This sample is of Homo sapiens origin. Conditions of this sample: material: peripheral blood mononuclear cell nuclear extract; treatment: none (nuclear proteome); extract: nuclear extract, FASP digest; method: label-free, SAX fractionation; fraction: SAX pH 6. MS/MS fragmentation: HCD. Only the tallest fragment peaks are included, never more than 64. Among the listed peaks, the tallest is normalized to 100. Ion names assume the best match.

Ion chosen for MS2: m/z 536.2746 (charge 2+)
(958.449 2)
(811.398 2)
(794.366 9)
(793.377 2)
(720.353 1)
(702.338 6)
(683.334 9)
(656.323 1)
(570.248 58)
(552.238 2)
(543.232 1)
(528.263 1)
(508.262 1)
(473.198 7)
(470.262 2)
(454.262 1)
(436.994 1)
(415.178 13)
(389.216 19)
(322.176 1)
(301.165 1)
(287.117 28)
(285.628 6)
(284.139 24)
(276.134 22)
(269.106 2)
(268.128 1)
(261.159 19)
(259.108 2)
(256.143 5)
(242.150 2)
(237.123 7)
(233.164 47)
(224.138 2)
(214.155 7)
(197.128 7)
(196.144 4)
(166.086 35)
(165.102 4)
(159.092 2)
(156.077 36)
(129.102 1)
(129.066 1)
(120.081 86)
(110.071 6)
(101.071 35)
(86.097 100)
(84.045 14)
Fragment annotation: {"84.045": "immonium Q-NH3", "86.097": "immonium L/I", "101.071": "immonium Q", "110.071": "immonium H", "120.081": "immonium F", "156.077": "y1", "159.092": "immonium W", "214.155": "int(QI-CO)", "233.164": "a2", "242.150": "int(QI)", "256.143": "int(PW-CO)", "261.159": "b2", "269.106": "y2-H2O", "276.134": "int(FQ)", "284.139": "int(PW)", "285.628": "y4²⁺", "287.117": "y2", "389.216": "b3", "415.178": "int(PWM)", "473.198": "y3", "528.263": "int(IPWM)", "552.238": "y4-H2O", "570.248": "y4", "683.334": "y5", "794.366": "y6-NH3", "811.398": "y6", "958.449": "y7"}
Top candidate: IFQIPWMH (0.99)
Mods: none
Formula: C53H74N12O10S
Calculated mass: 1070.5372 Da
Matched intensity: 87%
Backbone bonds with an ion: 7 of 7
Protein match: Interferon regulatory factor 2 (IRF2, P14316)
Taxon: Homo sapiens